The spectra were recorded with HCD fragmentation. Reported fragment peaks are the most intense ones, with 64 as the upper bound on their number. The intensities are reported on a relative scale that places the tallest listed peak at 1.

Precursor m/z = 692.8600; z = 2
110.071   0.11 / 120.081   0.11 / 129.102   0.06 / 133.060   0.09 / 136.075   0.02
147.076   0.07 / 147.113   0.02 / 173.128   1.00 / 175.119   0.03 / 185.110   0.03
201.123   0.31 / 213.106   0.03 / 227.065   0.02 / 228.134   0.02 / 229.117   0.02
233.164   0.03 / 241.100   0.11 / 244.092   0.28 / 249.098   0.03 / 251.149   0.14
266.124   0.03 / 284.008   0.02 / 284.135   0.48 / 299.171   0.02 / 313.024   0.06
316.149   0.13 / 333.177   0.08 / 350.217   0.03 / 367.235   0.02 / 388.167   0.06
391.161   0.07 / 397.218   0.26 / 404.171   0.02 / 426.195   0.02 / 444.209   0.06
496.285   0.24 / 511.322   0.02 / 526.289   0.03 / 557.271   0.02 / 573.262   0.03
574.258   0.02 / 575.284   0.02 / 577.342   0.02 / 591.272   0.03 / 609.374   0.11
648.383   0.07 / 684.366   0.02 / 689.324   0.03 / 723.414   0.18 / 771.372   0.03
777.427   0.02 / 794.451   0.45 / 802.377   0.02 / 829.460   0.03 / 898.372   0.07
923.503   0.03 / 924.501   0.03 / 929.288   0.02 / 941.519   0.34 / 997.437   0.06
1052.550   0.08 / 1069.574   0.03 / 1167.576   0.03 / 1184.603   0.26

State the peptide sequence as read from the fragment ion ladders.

Neutral precursor mass: 1383.705 Da, from m/z 692.8600 at charge 2+.

Reading from the C-terminal end, the y series starts at water plus a proton (19.018):
y1 147.076: +128.058 = Q
y2 284.135: +137.059 = H
y3 397.218: +113.083 = L/I
y4 496.285: +99.067 = V
y5 609.374: +113.089 = L/I
y6 723.414: +114.040 = N
y7 794.451: +71.037 = A
y8 941.519: +147.068 = F
y9 1069.574: +128.055 = Q
y10 1184.603: +115.029 = D
MH+ exceeds the last y ion by 200.11, corresponding to a gap that fits L/I + S, or T + V (order open)

b ions, from the N-terminus, starting at a proton (1.007):
b2 201.123: +200.116 = a gap that fits L/I + S, or T + V (order open)
b3 316.149: +115.026 = D
b4 444.209: +128.060 = Q
b5 591.272: +147.063 = F

Reading, N- to C-terminus: {200.116}DQFANLVLHQ (unresolved stretches are given as masses). Each L may be isoleucine.

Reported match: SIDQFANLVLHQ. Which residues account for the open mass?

SI weighs 200.116, for the gap of 200.116.
Its calculated mass is 1383.715 Da, and the precursor gives 1383.705.

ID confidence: firm
Assigned peaks: 110.071 imm(H), 120.081 imm(F), 147.076 y(1), 173.128 a(2), 201.123 b(2), 228.134 internal-NL, 229.117 internal-ID, 244.092 internal-DQ, 251.149 internal-LH, 266.124 y(2)-18, 284.135 y(2), 299.171 internal-ANL, 316.149 b(3), 350.217 internal-VLH, 391.161 internal-DQF, 397.218 y(3), 426.195 b(4)-18, 444.209 b(4), 496.285 y(4), 573.262 b(5)-18, 591.272 b(5), 609.374 y(5), 723.414 y(6), 777.427 y(7)-17, 794.451 y(7), 941.519 y(8), 1052.550 y(9)-17, 1069.574 y(9), 1167.576 y(10)-17, 1184.603 y(10)